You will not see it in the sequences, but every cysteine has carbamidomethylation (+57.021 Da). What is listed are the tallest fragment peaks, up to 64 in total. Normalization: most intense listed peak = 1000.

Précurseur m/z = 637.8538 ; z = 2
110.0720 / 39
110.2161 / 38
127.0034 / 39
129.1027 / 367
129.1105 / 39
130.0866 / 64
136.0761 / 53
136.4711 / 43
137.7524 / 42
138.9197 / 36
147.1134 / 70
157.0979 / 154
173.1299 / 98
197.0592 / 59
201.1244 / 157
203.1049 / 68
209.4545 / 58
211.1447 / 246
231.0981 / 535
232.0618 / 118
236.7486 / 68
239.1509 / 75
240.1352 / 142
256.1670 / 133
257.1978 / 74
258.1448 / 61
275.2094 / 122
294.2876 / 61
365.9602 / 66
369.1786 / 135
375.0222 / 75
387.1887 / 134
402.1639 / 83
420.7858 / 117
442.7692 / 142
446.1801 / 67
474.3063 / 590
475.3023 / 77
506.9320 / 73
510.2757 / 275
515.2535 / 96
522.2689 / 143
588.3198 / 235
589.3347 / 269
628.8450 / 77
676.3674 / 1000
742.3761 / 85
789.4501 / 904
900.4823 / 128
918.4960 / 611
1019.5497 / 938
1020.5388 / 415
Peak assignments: y1 +K at 147.1134, y2 +K at 275.2094, y4 +AQ at 474.3063, y5 +D at 589.3347, y6 +S at 676.3674, y7 +L at 789.4501, y8 +E at 918.4960, y9 +T at 1019.5497, y9 2+ at 510.2757, y11 2+ +GV at 588.3198, b2 +VG at 157.0979, b3 +V at 256.1670, y1-NH3 at 130.0866, y2-H2O at 257.1978, y8-H2O at 900.4823, a2 at 129.1027, parent-H2O 2+ at 628.8450, int. VT-CO at 173.1299, int. VT at 201.1244, int. TE-CO at 203.1049, int. TE at 231.0981, int. GVT-H2O at 240.1352, int. GVT at 258.1448, int. GVTE at 387.1887, int. SDAQ at 402.1639
Putative peptide: VGVTELSDAQKK
Certainty: 0.99
Molecular formula: C54H95N15O20
Theoretical neutral mass: 1273.6878 Da
Mass error: +4.1 ppm
Protein match: SURP and G-patch domain-containing protein 1 (SUGP1, Q8IWZ8)
Protein positions: 432-443
Organism: Homo sapiens
Neutral mass: 1273.693 Da
Residues the ladder does not order: A9-Q10

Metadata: Material from Homo sapiens was analysed. Which fragmentation method? HCD.